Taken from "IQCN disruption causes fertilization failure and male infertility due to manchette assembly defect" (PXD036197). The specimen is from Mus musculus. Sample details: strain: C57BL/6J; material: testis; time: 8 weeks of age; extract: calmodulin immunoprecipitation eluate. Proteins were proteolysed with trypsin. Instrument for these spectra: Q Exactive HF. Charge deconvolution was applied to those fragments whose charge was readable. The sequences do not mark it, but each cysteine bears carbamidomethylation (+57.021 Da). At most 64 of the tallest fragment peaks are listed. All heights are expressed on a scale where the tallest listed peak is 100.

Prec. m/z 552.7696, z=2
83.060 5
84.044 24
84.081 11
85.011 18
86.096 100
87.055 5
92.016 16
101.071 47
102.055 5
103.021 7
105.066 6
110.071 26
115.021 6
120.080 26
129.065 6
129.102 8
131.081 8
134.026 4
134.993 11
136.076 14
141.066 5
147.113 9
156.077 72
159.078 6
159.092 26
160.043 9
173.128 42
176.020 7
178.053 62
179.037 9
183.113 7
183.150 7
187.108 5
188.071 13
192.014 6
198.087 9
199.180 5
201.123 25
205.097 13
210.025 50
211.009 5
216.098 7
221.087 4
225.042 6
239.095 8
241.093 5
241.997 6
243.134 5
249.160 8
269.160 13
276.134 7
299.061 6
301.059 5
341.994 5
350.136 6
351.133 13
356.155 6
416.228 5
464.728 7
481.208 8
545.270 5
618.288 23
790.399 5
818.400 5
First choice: ASQSISDFLH (0.99)
Elemental formula: C48H73N13O17 | Theoretical neutral mass: 1103.5247 Da | Matched intensity: 42% | Backbone bonds with an ion: 6 of 9 | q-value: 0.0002 | Organism: Mus musculus | Measured neutral mass: 1103.525 Da | Specificity: one end was not made by the enzyme
Fragment ions: 86.096 is immonium L/I | 156.077 is y1 | 101.071 is immonium Q | 110.071 is immonium H | 120.080 is immonium F | 84.044 is immonium Q-NH3 | 618.288 is y5 | 269.160 is y2 | 131.081 is a2 | 464.728 is y8-H2O 2+ | 350.136 is int(SDF) | 356.155 is b4-H2O | 159.078 is b2 | 818.400 is y7 | 141.066 is b2-H2O | 416.228 is y3